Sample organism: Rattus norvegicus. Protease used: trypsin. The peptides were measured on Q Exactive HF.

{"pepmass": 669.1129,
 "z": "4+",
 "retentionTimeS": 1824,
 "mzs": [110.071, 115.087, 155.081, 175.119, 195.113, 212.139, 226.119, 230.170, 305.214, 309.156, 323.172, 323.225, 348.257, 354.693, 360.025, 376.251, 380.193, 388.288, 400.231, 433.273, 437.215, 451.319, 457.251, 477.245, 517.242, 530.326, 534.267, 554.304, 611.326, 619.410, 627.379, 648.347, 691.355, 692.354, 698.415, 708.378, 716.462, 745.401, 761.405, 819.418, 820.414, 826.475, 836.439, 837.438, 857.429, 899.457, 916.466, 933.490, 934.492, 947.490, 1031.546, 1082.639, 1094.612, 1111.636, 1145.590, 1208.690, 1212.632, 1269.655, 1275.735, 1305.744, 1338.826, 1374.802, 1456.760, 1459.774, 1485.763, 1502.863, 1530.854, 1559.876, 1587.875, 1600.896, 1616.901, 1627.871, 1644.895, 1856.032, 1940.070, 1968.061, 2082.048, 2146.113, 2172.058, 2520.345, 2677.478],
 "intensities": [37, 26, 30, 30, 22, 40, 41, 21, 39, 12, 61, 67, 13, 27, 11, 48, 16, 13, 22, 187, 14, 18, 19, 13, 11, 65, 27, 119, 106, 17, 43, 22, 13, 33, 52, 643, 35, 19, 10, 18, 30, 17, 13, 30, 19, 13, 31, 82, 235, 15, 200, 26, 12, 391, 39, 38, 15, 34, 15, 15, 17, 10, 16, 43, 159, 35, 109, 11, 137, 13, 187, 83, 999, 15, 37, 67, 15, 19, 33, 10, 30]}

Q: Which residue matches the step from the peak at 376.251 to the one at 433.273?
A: For a gap of 57.022, the match is glycine (G), with residue mass 57.021.

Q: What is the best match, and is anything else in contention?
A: (+304.21)-AGPPAQQRPPPQGGPPQPGPGPQR
Confidence: 99%
Alternatives: -

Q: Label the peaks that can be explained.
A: y7 (708.378) | b2 (433.273) | y5 (554.304) | y6 (611.326) | y9 (933.490) | b3 (530.326) | int. PPQ (323.172) | b5 (698.415) | b1 (376.251) | b4 (627.379) | intact tag (305.214) | y9-NH3 (916.466) | y1 (175.119) | y7++ (354.693) | int. PPPQGG (534.267) | y3 (400.231) | y4 (457.251) | y8-NH3 (819.418) | b6 (826.475) | int. PPQG (380.193) | int. PPQGG (437.215) | y7-NH3 (691.355) | int. PPPQG (477.245) | y8 (836.439) | a1 (348.257) | int. GGPP (309.156)

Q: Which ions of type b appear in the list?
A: b1, b2, b3, b4, b5 and b6.

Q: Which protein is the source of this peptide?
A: Synapsin-1 (Syn1, P09951), residues 451 to 474.

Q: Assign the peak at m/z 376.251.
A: It is b1 at m/z 376.251: the first residue (A), charge 1+.

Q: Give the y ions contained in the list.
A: y1, y3, y4, y5, y6, y7, y8 and y9.